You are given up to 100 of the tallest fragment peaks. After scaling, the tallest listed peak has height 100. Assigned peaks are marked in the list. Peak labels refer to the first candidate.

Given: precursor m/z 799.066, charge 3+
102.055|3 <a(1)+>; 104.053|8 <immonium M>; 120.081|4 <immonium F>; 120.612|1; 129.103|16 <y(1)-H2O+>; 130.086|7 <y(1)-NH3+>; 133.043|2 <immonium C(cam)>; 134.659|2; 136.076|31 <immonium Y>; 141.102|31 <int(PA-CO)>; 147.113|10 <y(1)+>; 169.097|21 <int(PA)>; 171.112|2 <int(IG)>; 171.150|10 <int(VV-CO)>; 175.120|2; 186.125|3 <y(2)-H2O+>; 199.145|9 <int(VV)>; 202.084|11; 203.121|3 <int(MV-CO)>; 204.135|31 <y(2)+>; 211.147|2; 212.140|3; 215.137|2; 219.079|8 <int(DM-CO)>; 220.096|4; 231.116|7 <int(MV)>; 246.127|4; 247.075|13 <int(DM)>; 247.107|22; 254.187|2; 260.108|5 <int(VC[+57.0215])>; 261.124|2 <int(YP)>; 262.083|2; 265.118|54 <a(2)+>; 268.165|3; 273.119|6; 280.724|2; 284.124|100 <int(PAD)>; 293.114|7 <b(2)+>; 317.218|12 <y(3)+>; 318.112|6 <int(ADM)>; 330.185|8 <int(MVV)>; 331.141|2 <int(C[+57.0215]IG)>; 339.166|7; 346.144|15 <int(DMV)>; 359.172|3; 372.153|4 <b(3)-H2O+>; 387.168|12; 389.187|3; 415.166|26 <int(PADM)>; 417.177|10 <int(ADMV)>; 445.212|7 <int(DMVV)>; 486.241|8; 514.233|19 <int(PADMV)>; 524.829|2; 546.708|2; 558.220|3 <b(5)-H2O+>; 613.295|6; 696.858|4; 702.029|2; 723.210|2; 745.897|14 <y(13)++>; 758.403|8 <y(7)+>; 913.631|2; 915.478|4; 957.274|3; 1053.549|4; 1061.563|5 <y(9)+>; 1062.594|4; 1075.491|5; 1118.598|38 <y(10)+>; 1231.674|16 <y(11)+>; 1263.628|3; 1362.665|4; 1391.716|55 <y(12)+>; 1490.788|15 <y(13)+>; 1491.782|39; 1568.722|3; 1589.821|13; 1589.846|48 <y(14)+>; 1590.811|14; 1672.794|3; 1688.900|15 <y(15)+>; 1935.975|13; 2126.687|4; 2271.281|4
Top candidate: EYPADMVVVC[+57.0215]IGFRPNTELGK - firm
Elemental formula: C106H167N27O32S2; Monoisotopic mass: 2394.1712 Da; Share of listed intensity explained: 75%; Backbone bonds with an ion: 12 of 20

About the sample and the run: Conditions of this sample: organism: Treponema pedis; material: cell pellet. For digestion, trypsin was used. Source instrument: Q Exactive.